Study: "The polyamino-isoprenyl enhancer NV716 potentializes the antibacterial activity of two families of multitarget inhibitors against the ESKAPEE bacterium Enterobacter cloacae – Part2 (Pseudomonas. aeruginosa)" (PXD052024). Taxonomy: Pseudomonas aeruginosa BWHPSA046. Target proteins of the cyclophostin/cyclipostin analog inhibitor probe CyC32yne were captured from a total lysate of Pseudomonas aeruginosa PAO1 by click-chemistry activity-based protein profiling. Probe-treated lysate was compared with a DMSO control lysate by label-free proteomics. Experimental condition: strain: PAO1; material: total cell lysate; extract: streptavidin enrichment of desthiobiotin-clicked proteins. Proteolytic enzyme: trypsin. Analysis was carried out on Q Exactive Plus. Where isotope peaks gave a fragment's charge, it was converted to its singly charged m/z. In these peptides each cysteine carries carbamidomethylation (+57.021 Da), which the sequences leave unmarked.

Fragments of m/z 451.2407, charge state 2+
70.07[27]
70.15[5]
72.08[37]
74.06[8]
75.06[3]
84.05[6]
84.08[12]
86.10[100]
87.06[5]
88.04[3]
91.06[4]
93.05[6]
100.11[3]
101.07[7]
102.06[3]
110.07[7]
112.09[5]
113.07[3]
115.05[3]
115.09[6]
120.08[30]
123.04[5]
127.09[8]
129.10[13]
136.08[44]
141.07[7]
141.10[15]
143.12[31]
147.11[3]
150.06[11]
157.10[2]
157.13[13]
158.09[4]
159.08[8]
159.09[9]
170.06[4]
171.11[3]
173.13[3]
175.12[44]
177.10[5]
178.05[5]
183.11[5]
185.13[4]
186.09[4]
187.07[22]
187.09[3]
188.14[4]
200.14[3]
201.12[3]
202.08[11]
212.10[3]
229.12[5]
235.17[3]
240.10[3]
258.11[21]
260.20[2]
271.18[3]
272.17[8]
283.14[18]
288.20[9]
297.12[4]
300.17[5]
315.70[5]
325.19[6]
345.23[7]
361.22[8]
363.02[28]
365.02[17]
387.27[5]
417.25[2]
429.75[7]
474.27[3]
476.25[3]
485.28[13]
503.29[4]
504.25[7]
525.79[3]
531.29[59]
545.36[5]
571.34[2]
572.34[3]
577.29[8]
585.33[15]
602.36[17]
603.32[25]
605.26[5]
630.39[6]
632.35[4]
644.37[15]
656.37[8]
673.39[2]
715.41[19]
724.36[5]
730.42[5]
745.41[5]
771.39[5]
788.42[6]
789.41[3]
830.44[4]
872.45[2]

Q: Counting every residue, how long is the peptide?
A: Its length is 9 residues.

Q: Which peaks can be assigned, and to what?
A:
175.12,y1 +R
288.20,y2 +L
345.23,y3 +G
474.27,y4 +E
531.29,y5 +G
644.37,y6 +L
715.41,y7 +A
830.44,y8 +D
187.07,b2 +AD
258.11,b3 +A
158.09,y1-NH3
271.18,y2-NH3
240.10,b3-H2O
159.08,a2
84.05,immonium E-H2O
86.10,immonium L/I
88.04,immonium D
102.06,immonium E
112.09,immonium R-NH3

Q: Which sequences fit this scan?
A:
- ADALGEGLR	confident, 99%